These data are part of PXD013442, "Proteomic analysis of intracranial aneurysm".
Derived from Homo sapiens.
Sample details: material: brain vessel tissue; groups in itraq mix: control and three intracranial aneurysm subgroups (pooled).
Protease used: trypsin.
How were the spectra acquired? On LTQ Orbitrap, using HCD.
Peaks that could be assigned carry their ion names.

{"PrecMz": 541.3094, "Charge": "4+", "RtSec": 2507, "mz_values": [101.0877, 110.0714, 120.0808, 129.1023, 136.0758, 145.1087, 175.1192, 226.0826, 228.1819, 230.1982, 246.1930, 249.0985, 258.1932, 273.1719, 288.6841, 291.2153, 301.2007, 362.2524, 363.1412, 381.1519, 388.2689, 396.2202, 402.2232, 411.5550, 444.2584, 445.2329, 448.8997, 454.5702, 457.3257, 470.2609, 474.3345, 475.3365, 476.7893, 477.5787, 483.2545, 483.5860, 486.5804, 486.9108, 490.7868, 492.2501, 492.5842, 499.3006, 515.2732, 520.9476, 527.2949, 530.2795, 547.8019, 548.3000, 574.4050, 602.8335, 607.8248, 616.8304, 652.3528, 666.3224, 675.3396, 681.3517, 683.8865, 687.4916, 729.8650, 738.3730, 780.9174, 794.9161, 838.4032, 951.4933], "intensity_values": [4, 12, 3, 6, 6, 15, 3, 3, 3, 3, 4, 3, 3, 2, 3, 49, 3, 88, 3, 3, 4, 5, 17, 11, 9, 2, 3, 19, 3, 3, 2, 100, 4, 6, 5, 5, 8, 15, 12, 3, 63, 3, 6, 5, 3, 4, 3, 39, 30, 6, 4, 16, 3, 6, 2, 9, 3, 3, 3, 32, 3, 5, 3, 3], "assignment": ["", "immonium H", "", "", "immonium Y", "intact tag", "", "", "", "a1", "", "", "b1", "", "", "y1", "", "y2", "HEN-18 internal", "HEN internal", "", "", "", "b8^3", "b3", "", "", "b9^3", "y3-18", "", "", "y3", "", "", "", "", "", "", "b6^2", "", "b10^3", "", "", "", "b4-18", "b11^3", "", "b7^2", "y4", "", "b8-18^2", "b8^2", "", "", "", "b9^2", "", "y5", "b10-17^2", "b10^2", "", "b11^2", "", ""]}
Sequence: [iTRAQ4plex]-LGETYK[iTRAQ4plex]DHENIVIAK[iTRAQ4plex] (very high, 99%)
Matched intensity: 77%
Source protein: Protein disulfide-isomerase (P4HB, P07237)
Taxon: Homo sapiens
Precursor neutral mass: 2161.208 Da
Order not shown by the fragments: G2-E3, T4-K6